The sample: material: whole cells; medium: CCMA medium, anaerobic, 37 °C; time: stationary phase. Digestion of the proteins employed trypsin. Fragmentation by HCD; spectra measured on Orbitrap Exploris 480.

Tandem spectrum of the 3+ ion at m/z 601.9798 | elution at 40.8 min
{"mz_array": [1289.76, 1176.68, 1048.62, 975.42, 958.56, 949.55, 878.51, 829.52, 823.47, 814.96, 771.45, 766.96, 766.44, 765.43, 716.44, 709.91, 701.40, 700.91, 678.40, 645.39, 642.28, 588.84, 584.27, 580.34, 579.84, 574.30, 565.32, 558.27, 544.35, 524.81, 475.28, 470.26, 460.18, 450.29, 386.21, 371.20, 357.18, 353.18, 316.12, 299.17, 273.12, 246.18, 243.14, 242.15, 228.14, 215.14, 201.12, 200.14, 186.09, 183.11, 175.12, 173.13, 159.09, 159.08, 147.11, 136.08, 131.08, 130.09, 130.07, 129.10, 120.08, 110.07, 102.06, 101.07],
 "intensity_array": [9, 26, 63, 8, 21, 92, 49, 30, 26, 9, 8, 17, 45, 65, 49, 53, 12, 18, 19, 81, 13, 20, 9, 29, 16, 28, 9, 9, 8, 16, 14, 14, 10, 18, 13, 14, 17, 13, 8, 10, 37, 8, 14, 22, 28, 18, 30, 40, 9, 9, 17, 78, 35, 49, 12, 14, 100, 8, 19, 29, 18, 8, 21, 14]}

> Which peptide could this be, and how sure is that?
SIGSDEAWELATNALVK
Chance of being right: 99%

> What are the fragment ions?
147.11 -> y1 | 246.18 -> y2 | 544.35 -> y5 | 645.39 -> y6 | 716.44 -> y7 | 829.52 -> y8 | 958.56 -> y9 | 201.12 -> b2 | 975.42 -> b9 | 129.10 -> y1-H2O | 130.09 -> y1-NH3 | 183.11 -> b2-H2O | 642.28 -> b7-H2O | 173.13 -> a2 | 299.17 -> internal NAL | 316.12 -> internal DEA | 102.06 -> imm. E | 159.09 -> imm. W
Another precursor seems to contribute: SANLELQVALSLDKFR, 3+, precursor 602.01. Ions: 159.08 -> b2 | 175.12 -> y1 | 273.12 -> b3 | 386.21 -> b4 | 450.29 -> y3 | 565.32 -> y4 | 678.40 -> y5 | 765.43 -> y6 | 878.51 -> y7 | 949.55 -> y8 | 1048.62 -> y9 | 1176.68 -> y10 | 1289.76 -> y11